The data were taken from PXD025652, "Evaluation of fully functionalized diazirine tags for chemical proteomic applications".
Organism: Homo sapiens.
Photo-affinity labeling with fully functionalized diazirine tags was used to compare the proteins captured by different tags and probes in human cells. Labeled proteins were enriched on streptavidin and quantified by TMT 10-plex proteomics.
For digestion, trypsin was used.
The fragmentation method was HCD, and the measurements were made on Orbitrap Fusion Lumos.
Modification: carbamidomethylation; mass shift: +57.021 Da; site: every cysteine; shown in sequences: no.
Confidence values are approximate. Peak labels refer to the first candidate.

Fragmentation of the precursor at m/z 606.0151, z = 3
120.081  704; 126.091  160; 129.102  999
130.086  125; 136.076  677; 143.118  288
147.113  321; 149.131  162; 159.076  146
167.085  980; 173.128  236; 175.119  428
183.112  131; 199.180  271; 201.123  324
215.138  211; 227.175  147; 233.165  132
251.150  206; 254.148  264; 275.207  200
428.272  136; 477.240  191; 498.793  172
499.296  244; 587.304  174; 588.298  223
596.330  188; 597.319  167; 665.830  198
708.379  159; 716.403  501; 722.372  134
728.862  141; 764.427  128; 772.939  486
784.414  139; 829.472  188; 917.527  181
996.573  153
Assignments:
147.113	y1 +K
275.207	y2 +K
917.527	y8
716.403	y12++
772.939	y13++ +L
829.472	y14++ +I
159.076	b2 +AS
499.296	b5 +ILN
129.102	y1-H2O
130.086	y1-NH3
764.427	y13-NH3++
254.148	b3-H2O
Likeliest peptide: ASILNTWISLKQADKK
Conf.: 0.90
Mods: none; Elemental formula: C82H138N22O24; Calculated mass: 1815.0254 Da; Intensity explained: 34%; Backbone bonds with an ion: 7 of 15; From protein: Bifunctional phosphoribosylaminoimidazole carboxylase/phosphoribosylaminoimidazole succinocarboxamide synthetase (PAICS, P22234)